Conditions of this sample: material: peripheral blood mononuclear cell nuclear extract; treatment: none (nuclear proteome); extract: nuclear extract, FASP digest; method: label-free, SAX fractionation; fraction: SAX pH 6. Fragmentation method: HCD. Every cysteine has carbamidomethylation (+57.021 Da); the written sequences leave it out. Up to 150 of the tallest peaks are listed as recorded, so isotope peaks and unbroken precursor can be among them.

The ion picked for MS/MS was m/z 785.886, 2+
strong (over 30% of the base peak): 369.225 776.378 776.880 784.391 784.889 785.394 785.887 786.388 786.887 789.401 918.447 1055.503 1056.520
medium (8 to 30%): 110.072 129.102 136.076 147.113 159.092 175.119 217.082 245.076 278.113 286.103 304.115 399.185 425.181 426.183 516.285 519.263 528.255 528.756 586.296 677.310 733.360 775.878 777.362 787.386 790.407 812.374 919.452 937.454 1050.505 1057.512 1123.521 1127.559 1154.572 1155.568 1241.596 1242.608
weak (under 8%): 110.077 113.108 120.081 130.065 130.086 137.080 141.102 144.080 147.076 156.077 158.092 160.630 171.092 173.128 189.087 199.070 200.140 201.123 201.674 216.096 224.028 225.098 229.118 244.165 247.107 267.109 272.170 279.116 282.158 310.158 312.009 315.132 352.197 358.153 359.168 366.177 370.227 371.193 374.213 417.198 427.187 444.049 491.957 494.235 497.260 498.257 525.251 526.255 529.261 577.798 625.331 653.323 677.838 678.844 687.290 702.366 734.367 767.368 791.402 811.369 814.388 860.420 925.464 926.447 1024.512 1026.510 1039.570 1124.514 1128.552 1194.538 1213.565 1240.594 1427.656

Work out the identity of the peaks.
- 110.072: imm(H)
- 120.081: imm(F)
- 158.092: y_1-NH3
- 159.092: imm(W)
- 173.128: SL-CO internal
- 175.119: y_1
- 189.087: a_2
- 199.070: b_2-H2O
- 201.123: SL internal
- 217.082: b_2
- 267.109: HE internal
- 272.170: y_2
- 286.103: b_3-H2O
- 304.115: b_3
- 352.197: y_3-NH3
- 366.177: VHE internal
- 369.225: y_3
- 370.227: y_3 M+1
- 399.185: b_4-H2O
- 417.198: b_4
- 498.257: b_5-H2O
- 516.285: y_4
- 528.255: y_8^2+
- 528.756: y_8^2+ M+1
- 529.261: y_8^2+ M+2
- 577.798: y_9^2+
- 625.331: y_10-H2O^2+
- 653.323: b_6
- 677.838: y_11^2+
- 702.366: y_5
- 733.360: y_12-H2O^2+
- 776.880: precursor-H2O^2+
- 777.362: precursor-NH3^2+
- 785.887: precursor^2+
- 786.388: precursor^2+ M+1
- 786.887: precursor^2+ M+2
- 787.386: precursor^2+ M+3
- 789.401: y_6
- 790.407: y_6 M+1
- 918.447: y_7
- 919.452: y_7 M+1
- 1055.503: y_8
- 1154.572: y_9
- 1155.568: y_9 M+1

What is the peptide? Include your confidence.
SESLVHESWFPPR, 0.99